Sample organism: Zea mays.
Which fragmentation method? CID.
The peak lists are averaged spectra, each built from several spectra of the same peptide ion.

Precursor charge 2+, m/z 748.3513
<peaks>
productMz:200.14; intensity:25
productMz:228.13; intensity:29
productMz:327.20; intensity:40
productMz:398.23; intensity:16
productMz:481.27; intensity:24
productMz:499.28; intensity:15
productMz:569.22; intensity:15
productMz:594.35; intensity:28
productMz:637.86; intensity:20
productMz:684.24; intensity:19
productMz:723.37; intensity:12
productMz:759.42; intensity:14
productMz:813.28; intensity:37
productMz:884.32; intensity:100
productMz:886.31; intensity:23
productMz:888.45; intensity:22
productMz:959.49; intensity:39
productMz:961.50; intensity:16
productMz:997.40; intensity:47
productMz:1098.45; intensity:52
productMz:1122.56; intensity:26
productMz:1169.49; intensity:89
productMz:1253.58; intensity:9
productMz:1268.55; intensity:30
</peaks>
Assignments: y4 at 569.22, y5 +D at 684.24, y6 +E at 813.28, y7 +A at 884.32, y8 +I at 997.40, y9 +T at 1098.45, y10 +A at 1169.49, y11 +V at 1268.55, b2 +NL at 228.13, b3 +V at 327.20, b4 +A at 398.23, b5 +T at 499.28, b5-H2O at 481.27, b6-H2O at 594.35, a2 at 200.14
Match: NLVATIAEDC(cam)MMK (99%)
Modifications: carbamidomethylation on C10
Theoretical neutral mass: 1494.6881 Da
Residues whose order the peaks leave open: N1-L2, C10-K13